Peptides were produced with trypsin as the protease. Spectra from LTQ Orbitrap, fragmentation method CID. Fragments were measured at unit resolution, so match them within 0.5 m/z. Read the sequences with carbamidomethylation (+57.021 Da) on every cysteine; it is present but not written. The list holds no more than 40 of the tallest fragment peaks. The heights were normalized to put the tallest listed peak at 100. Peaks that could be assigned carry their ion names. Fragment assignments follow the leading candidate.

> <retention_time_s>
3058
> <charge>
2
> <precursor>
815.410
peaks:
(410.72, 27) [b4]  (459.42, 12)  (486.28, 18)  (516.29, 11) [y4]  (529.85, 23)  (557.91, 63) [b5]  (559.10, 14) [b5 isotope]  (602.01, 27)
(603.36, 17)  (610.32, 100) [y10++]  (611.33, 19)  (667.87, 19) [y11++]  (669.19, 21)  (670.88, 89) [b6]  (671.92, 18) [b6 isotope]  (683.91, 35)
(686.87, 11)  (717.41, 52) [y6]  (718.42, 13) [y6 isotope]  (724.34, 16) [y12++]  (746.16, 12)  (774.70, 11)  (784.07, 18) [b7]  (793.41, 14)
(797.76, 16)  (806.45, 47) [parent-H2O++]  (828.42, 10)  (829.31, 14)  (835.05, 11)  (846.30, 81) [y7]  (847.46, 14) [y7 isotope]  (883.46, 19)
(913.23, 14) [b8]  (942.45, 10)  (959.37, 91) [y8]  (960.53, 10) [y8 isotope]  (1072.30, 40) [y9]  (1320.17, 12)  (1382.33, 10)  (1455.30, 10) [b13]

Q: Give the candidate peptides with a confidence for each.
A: [Gln->pyro-Glu]-QAIDFLLENSGFHR
Probability: 99%

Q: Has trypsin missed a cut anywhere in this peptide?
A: No site was missed.

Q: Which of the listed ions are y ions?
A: y4, y6, y7, y8, y9, y10, y11 and y12.

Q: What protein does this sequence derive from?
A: Radical SAM core domain-containing protein (C8U37_1309, A0A2T5I8U1), residues 146 to 159.